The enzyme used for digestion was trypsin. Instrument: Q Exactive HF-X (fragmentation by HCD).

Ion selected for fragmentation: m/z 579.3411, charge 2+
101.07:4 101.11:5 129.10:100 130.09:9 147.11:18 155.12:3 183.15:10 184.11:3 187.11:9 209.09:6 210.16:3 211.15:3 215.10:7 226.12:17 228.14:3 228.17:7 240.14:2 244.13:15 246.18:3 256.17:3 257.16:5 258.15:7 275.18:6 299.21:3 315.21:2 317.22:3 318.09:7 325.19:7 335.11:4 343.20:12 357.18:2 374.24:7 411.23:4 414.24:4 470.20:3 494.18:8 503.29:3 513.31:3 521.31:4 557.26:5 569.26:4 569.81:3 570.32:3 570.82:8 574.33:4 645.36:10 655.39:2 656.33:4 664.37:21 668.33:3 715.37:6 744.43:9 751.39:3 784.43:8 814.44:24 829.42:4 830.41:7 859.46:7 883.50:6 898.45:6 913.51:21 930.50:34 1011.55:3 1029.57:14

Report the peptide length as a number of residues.
It contains 11 residues.

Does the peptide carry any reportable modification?
No, none to report.

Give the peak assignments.
  147.11 y1
  275.18 y2
  374.24 y3
  503.29 y4
  574.33 y5
  645.36 y6
  744.43 y7
  859.46 y8
  930.50 y9
  1029.57 y10
  228.17 b2
  299.21 b3
  414.24 b4
  513.31 b5
  784.43 b8
  883.50 b9
  1011.55 b10
  129.10 y1-18
  130.09 y1-17
  257.16 y2-18
  258.15 y2-17
  210.16 b2-18
  211.15 b2-17
  101.11 a1
  570.82 precursor-17(2+)
  357.18 internal EVQ
  101.07 immonium Q

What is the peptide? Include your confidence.
KVADVAAEVQK, very likely, 90%

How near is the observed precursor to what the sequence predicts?
The calculated m/z equals 579.3299; accordingly, the error equals +19.4 ppm.